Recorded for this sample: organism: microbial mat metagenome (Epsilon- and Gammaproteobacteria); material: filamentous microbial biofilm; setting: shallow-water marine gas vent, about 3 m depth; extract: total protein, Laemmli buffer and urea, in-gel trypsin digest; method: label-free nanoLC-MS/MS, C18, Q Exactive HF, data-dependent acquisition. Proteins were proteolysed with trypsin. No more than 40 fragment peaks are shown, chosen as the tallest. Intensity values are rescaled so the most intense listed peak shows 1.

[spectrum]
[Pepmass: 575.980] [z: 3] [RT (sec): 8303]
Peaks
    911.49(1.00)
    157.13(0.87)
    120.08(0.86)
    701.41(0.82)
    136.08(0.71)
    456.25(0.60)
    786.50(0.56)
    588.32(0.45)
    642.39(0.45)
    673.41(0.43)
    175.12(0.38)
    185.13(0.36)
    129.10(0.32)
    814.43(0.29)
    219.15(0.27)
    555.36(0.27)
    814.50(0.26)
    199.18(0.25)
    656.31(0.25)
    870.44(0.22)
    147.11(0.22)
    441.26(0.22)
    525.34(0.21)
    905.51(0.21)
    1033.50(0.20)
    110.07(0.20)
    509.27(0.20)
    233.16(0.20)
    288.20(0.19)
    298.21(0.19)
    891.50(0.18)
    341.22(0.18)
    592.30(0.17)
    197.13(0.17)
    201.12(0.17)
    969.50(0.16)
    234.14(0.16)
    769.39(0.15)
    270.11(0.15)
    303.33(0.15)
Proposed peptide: AIILNPAYTLM(ox)FQSK, 0.99
Calculated monoisotopic mass: 1724.9171 Da
Bonds covered: 10 of 14
Observed mass: 1724.918 Da
Order taken from the database: A1-I2, L4-N5, P6-A7, F12-Q13
Assignments: 147.11 [y1]; 234.14 [y2]; 509.27 [y4]; 656.31 [y5]; 769.39 [y6]; 870.44 [y7]; 1033.50 [y8]; 185.13 [b2]; 298.21 [b3]; 525.34 [b5]; 129.10 [y1-H2O]; 969.50 [y8-CH4SO]; 157.13 [a2]; 341.22 [internal-ILN]; 120.08 [imm. F]; 136.08 [imm. Y]